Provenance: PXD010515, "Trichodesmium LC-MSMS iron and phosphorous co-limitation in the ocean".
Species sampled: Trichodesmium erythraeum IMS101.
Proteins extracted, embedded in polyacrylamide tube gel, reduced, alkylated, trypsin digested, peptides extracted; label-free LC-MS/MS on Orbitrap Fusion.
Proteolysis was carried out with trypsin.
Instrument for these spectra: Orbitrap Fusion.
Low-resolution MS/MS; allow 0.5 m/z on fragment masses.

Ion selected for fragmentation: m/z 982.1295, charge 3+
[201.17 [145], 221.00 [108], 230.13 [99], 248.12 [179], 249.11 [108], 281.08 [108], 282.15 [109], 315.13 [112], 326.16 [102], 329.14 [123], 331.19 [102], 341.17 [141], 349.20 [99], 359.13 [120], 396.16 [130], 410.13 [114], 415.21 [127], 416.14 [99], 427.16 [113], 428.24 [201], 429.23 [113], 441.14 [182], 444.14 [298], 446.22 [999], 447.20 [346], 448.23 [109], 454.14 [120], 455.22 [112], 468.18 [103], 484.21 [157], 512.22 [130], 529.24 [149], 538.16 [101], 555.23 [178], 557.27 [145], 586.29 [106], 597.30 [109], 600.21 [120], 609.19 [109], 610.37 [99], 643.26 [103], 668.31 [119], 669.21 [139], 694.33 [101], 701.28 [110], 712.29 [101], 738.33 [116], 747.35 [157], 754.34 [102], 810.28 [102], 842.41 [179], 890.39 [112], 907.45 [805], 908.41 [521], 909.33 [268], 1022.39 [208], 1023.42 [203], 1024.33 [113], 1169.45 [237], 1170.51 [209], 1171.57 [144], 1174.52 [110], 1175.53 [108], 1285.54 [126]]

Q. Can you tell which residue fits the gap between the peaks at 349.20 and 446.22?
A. Observed 97.02, residue mass 97.05, matched to proline (P).

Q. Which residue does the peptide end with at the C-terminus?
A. Lysine (K).

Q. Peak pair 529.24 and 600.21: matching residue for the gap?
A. The difference is 70.97, which corresponds to alanine (A), residue mass 71.04.

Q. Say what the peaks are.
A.
  248.12 y2
  349.20 y3
  446.22 y4
  609.19 y5
  810.28 y7
  907.45 y8
  1022.39 y9
  1169.45 y10
  359.13 b3
  529.24 b5
  600.21 b6
  842.41 b8
  1285.54 b12
  230.13 y2-H2O
  428.24 y4-H2O
  890.39 y8-NH3
  701.28 a7
  331.19 y3-H2O or a3
  447.20 y4 13C
  908.41 y8 13C

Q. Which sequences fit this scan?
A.
1) NEDGLAELTNLDIETFFDPNSYPTTK	secure

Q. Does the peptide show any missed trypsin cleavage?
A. Missed cleavages: none.

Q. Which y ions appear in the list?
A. y2, y3, y4, y5, y7, y8, y9 and y10.

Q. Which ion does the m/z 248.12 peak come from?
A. m/z 248.12, ion y2, the last 2 residues (TK), charge 1+.

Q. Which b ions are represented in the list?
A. b3, b5, b6, b8 and b12.